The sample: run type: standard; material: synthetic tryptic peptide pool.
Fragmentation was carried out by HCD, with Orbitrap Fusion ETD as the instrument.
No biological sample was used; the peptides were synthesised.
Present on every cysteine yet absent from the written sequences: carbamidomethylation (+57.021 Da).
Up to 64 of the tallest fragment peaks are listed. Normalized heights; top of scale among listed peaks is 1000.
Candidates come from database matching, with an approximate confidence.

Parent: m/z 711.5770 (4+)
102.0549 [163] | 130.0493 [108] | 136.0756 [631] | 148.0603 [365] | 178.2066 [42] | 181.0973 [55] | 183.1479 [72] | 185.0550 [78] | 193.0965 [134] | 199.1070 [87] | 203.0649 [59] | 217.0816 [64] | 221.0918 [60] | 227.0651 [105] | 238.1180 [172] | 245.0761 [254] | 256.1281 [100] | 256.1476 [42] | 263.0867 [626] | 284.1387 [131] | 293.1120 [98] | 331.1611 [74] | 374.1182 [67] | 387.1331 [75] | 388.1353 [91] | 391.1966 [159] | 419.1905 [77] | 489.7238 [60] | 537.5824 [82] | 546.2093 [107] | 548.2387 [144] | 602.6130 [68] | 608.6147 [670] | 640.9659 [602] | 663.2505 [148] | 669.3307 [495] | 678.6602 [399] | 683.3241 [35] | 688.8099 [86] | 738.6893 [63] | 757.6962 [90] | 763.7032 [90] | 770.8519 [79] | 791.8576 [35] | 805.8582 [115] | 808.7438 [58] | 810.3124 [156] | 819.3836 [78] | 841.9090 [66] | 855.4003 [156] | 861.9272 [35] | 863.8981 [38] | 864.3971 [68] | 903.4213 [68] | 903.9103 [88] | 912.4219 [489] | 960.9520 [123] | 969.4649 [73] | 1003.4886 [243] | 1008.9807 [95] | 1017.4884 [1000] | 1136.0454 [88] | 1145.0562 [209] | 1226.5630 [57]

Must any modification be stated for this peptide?
None to report.

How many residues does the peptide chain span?
Length: 25 residues.

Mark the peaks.
ion	m/z
imm(E)	102.0549
y(1)-H2O	130.0493
imm(Y)	136.0756
y(1)	148.0603
internal PT-H2O	181.0973
internal GY-CO	193.0965
internal PT	199.1070
internal GY	221.0918
internal PTG-H2O	238.1180
y(2)-H2O	245.0761
internal PTG	256.1281
a(2)	256.1476
y(2)	263.0867
b(2)	284.1387
internal YE	293.1120
y(3)-H2O	374.1182
internal PTGY	419.1905
b(9)++	489.7238
b(14)+++	537.5824
b(16)+++	608.6147
b(17)+++	640.9659
b(18)+++	678.6602
b(12)++	688.8099
b(21)+++	763.7032
b(14)++	805.8582
y(7)	810.3124
b(15)++	855.4003
b(16)-H2O++	903.4213
b(16)-NH3++	903.9103
b(16)++	912.4219
b(17)++	960.9520
b(18)-NH3++	1008.9807
b(18)++	1017.4884
b(21)-H2O++	1136.0454
b(21)++	1145.0562

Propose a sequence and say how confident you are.
PWGDGNHTLFHNPHVNPLPTGYEDE, 0.99

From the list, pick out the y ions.
y1, y2 and y7.

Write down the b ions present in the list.
b2, b9, b12, b14, b15, b16, b17, b18 and b21.

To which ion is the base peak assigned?
At m/z 1017.4884: b(18)++, corresponding to the first 18 residues (PWGDGNHTLFHNPHVNPL), charge 2+.